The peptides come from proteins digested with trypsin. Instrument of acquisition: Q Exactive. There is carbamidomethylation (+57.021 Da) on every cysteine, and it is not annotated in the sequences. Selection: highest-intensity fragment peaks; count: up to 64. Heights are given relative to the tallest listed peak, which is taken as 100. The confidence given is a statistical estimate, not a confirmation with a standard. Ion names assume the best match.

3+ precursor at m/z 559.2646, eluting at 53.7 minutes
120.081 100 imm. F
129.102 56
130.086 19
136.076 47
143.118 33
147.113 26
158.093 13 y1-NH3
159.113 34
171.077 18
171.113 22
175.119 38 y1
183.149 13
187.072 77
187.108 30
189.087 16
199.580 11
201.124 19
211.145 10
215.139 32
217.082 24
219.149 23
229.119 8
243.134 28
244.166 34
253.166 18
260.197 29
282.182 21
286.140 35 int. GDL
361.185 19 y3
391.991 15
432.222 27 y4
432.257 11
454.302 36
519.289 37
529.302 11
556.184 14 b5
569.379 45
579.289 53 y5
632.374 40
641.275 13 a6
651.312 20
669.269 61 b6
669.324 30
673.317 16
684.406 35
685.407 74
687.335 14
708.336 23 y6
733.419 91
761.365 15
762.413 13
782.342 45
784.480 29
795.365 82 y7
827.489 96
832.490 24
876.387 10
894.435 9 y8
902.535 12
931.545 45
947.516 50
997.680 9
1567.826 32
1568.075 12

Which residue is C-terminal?
Arginine [R].

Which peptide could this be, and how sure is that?
MHN(deam)GDLLVSEFAADR, good

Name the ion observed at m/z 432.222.
The ion at m/z 432.222 is y4, corresponding to the last 4 residues (AADR), charge 1+.

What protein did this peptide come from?
Tetratricopeptide repeat protein (FUT82_11740, A0A0B7H223, Treponema phagedenis), residues 204 to 218.